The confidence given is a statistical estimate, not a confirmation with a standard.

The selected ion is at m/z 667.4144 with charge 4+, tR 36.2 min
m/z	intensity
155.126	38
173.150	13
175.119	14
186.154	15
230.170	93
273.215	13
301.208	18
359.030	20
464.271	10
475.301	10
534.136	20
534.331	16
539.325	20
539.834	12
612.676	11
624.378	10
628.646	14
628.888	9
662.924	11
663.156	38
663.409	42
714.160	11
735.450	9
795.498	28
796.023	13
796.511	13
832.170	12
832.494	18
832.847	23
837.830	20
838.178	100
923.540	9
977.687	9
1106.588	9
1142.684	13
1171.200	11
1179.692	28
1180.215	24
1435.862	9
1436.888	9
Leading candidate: [TMT6plex]-AYQK[TMT6plex]QPTIFQNK[TMT6plex]K[TMT6plex]R [strong]
Modifications: a TMT 6/10/11-plex tag on the N-terminus, a TMT 6/10/11-plex tag on K4, a TMT 6/10/11-plex tag on K12 and a TMT 6/10/11-plex tag on K13
Error: +3.1 ppm
Bonds covered: 6 of 13
Precursor neutral mass: 2665.628 Da
Order not fixed by the main ion series: Q3-K4, P6-Q10, N11-K13
Peaks accounted for:
155.126	38	unknown
173.150	13	unknown
175.119	14	y1
186.154	15	unknown
230.170	93	cleaved tag
273.215	13	a1
301.208	18	b1
359.030	20	unknown
464.271	10	b2
475.301	10	b4^2
534.136	20	unknown
534.331	16	unknown
539.325	20	b5^2
539.834	12	unknown
612.676	11	unknown
624.378	10	unknown
628.646	14	unknown
628.888	9	unknown
662.924	11	unknown
663.156	38	precursor-NH3^4
663.409	42	precursor-NH3^4 isotope
714.160	11	unknown
735.450	9	unknown
795.498	28	y9^2
796.023	13	unknown
796.511	13	unknown
832.170	12	unknown
832.494	18	b10^2
832.847	23	unknown
837.830	20	unknown
838.178	100	unknown
923.540	9	unknown
977.687	9	unknown
1106.588	9	unknown
1142.684	13	unknown
1171.200	11	unknown
1179.692	28	unknown
1180.215	24	unknown
1435.862	9	unknown
1436.888	9	unknown

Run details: Organisms in this study: Homo sapiens and Rattus norvegicus. For digestion, Arg-C was used. Instrument = Orbitrap Fusion Lumos; fragmentation = HCD.